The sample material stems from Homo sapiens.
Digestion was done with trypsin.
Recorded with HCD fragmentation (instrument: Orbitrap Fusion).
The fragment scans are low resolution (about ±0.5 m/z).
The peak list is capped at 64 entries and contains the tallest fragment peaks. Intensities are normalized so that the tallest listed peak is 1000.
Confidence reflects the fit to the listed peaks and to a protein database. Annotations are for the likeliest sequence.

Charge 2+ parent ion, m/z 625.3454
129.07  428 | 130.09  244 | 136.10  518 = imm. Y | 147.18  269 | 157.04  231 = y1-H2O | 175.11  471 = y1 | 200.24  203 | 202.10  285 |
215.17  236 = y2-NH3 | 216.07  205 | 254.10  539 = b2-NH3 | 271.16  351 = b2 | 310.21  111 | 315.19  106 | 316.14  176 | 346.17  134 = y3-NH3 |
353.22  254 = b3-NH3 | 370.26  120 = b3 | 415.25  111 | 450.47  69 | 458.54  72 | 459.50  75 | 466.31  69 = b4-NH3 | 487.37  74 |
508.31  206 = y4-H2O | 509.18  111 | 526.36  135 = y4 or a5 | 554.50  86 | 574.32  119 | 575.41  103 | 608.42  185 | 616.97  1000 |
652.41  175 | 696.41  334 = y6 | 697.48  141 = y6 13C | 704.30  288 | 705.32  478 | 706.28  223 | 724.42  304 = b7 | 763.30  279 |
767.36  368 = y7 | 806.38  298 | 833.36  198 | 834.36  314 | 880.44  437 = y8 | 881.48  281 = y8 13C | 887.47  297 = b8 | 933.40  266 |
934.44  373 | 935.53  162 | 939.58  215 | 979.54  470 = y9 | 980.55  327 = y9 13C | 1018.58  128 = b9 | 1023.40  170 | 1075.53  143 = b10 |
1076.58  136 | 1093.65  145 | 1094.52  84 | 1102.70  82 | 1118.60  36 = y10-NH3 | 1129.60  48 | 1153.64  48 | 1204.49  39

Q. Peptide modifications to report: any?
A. No reportable modification.

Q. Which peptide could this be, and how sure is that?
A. NRVLAGLYMGR (99%)

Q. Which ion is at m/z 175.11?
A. Peak at m/z 175.11, assigned y1: the last residue (R), charge 1+.

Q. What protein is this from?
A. Stalled ribosome sensor GCN1 (GCN1, Q92616), residues 1883 to 1893.

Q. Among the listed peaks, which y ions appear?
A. y1, y6, y7, y8 and y9.